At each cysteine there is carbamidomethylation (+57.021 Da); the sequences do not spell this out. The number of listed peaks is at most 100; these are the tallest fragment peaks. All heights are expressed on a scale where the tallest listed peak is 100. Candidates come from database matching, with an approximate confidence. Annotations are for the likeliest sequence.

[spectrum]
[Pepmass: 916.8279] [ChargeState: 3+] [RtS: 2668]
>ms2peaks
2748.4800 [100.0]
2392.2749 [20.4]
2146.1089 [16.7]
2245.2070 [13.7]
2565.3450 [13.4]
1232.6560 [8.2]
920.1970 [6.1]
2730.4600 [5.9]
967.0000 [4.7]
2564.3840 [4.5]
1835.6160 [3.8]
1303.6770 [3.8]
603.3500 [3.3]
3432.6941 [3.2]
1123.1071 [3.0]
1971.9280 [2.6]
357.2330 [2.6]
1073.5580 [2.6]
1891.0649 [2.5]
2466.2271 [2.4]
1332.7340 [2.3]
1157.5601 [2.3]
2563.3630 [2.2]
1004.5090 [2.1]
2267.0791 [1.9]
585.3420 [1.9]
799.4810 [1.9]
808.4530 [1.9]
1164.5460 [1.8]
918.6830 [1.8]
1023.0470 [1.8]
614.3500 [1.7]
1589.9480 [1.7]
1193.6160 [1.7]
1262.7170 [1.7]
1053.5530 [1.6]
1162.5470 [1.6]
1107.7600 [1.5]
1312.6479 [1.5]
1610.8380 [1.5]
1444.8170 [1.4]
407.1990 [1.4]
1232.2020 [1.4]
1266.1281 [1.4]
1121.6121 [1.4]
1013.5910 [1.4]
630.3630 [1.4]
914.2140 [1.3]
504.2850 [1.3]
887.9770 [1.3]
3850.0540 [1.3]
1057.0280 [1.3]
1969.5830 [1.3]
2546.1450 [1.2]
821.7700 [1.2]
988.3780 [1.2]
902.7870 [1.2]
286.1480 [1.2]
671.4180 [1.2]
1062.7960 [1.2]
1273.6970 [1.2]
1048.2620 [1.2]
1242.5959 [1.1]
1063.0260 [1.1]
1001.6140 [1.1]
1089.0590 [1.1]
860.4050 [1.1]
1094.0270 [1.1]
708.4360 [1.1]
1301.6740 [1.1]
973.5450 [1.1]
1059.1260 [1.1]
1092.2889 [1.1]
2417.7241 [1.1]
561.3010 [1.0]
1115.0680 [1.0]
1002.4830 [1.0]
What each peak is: 504.2850: b5; 585.3420: b6-H2O; 603.3500: b6; 614.3500: y6; 799.4810: b8-H2O; 821.7700: y23+++; 1001.6140: b10; 1023.0470: y19++; 1073.5580: y20++; 1123.1071: y21++; 1273.6970: y24-H2O++; 1301.6740: b25++; 1303.6770: y12; 1332.7340: b13; 1610.8380: y15; 1891.0649: b18; 2146.1089: y20; 2245.2070: y21; 2392.2749: b23; 2564.3840: y24; 2748.4800: prec
Suggested sequence: ALTAFVTIALHHGLAVFQDEGAEPLK [fairly high]
Mods: none
Molecular formula: C127H198N32O36
Intensity explained: 62%
Stretches of unproven order: A1-L2, A4-F5, I8-L10, H12-G13, A15-Q18, D19-E20, G21-E23, P24-L25

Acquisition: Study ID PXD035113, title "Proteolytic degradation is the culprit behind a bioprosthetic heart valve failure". Derived from Homo sapiens. Protein cleavage by trypsin. The measurements were made on maXis.